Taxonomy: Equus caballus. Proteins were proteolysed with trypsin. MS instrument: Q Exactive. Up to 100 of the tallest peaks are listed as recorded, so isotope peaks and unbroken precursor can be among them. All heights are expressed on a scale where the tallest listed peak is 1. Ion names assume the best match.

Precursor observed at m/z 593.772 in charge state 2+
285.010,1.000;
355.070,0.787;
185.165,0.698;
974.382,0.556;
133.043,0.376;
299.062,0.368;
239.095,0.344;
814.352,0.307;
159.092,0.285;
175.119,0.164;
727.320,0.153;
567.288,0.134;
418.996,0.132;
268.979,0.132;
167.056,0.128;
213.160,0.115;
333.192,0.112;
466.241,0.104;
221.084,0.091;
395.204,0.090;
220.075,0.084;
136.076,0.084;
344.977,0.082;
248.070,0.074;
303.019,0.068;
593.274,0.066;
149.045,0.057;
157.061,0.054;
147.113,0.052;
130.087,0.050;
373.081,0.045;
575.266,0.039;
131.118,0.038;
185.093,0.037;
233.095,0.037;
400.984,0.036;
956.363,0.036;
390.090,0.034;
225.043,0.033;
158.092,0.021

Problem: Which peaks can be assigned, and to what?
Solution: y1+ +R = 175.119; y3+ +GY = 395.204; y4+ +A = 466.241; y5+ +T = 567.288; y6+ +C(cam) = 727.320; y7+ +S = 814.352; y8+ +C(cam) = 974.382; b2+ +VI = 213.160; y1-NH3+ = 158.092; y8-H2O+ = 956.363; a2+ = 185.165; imm. C(cam) = 133.043; imm. Y = 136.076

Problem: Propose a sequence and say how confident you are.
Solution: VIC(cam)SC(cam)TAGYR
Confidence in the match: almost certain, 99%

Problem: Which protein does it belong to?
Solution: Coagulation factor IX (F9, F6RFT9), residues 153 to 162.

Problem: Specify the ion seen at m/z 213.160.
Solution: Ion: b2+. m/z: 213.160. Corresponds to the first 2 residues (VI), charge 1+.

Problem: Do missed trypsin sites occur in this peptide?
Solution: None were missed.